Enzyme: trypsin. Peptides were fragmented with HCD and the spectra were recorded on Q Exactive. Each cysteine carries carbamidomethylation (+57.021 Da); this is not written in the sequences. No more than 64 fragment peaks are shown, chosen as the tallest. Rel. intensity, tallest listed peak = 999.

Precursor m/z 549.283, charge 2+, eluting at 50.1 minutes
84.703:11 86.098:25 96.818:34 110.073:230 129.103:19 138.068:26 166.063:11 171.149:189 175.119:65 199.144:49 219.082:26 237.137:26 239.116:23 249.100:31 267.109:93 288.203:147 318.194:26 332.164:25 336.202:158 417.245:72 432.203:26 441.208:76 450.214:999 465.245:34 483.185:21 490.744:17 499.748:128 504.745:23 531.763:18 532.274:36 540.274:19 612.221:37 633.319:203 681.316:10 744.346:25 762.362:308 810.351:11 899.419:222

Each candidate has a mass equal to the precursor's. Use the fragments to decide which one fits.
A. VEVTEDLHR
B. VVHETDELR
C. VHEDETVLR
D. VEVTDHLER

VVHETDELR, choice B. Matches among the b and y ions: 2 for A, 13 for B, 5 for C and 4 for D.

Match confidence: 0.99
Ion assignments:
110.073 → immonium H
171.149 → a2
175.119 → y1
199.144 → b2
237.137 → internal VH
249.100 → internal HE-H2O
267.109 → internal HE
288.203 → y2
318.194 → b3-H2O
336.202 → b3
417.245 → y3
441.208 → y7-H2O++
450.214 → y7++
465.245 → b4
483.185 → internal HETD
490.744 → y8-H2O++
499.748 → y8++
532.274 → y4
540.274 → precursor-H2O++
633.319 → y5
681.316 → b6
744.346 → y6-H2O
762.362 → y6
899.419 → y7